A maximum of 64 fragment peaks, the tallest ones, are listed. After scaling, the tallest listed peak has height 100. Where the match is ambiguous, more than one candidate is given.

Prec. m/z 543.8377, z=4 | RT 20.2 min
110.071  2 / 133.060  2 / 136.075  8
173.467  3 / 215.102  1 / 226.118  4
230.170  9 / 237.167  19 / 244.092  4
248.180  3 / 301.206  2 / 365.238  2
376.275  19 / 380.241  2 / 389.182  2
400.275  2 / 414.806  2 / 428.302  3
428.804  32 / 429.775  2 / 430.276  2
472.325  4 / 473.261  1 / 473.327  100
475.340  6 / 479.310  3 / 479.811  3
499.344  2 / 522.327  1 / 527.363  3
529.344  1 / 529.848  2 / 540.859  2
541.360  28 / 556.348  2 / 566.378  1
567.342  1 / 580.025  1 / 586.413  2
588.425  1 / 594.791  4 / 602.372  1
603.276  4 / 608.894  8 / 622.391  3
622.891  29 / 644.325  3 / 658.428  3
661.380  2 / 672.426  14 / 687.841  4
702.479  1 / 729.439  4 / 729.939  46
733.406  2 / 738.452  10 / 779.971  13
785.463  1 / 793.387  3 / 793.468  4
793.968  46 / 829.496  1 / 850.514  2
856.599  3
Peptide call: (tmt)-AVVK(tmt)PQYVDQIPK(tmt)
Certainty: high
Formula: C93[13C]12H173N20[15N]3O25 | Error: -3.2 ppm | Intensity explained: 75% | Bond coverage: 11 of 12 | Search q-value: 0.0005 | Source protein: Translation initiation factor RLI1 (RLI1, G0SEV9) | Residues: 166-178 | Order taken from the database: P5-Q6
Fragment matches:
136.075 imm Y
215.102 internal VD
226.118 internal PQ
230.170 tag ion
237.167 y2^2
244.092 internal DQ
301.206 b1
376.275 y1
389.182 internal PQY
400.275 b2
428.804 b4^2
473.327 y2
499.344 b3
541.360 b6^2
586.413 y3
603.276 internal PQYVD
622.891 b7^2
672.426 b8^2
729.939 b9^2
793.968 b10^2
829.496 y5
850.514 b11^2
856.599 b4

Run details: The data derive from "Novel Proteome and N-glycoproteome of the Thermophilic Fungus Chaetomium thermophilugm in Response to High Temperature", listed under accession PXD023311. Sample source (organism): Thermochaetoides thermophila. The sample: strain: CGMCC 3.17990; material: mycelium; medium: CCM medium; time: 3 days growth; temperature: 30, 50 and 55 °C mixed in one TMT set; fraction: 18. The peptides come from proteins digested with trypsin. Instrument: Q Exactive Plus, HCD.